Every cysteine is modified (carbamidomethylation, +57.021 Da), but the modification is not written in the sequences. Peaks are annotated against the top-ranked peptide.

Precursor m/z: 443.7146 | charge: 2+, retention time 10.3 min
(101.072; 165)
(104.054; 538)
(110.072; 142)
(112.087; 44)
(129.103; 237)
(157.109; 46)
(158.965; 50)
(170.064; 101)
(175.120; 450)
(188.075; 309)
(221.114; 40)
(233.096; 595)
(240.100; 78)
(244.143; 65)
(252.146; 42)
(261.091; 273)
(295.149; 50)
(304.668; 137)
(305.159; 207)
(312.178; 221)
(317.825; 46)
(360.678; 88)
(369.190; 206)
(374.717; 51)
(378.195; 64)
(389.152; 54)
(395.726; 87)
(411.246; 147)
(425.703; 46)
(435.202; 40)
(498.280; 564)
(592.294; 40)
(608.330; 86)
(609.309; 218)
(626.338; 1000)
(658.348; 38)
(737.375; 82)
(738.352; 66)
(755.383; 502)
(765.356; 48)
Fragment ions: immonium Q = 101.072, immonium M = 104.054, immonium H = 110.072, immonium R-NH3 = 112.087, y1-H2O = 157.109, y1 = 175.120, a2 = 233.096, b2 = 261.091, y2-NH3 = 295.149, y5-H2O++ = 304.668, y5-NH3++ = 305.159, y2 = 312.178, y6-H2O++ = 369.190, y6++ = 378.195, b3 = 389.152, y3 = 411.246, p-NH3++ = 435.202, y4 = 498.280, y5-H2O = 608.330, y5-NH3 = 609.309, y5 = 626.338, y6-H2O = 737.375, y6-NH3 = 738.352, y6 = 755.383
Candidate peptides:
1. MEQSVHR	confident
PTMs: none | Elemental formula: C35H59N13O12S | Calculated monoisotopic mass: 885.4127 Da | Error: +2.2 ppm | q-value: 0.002 | From protein: Heat shock protein beta-9 (Hspb9, Q9DAM3) | Protein's organism: Mus musculus | Observed mass: 885.415 Da | Residues the ladder does not order: none

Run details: Biological source: Mus musculus. Sample details: material: sperm; extract: acid-extracted protein, gel band of protamine 1 and 2. Enzyme: trypsin. Note that the instrument was Q Exactive.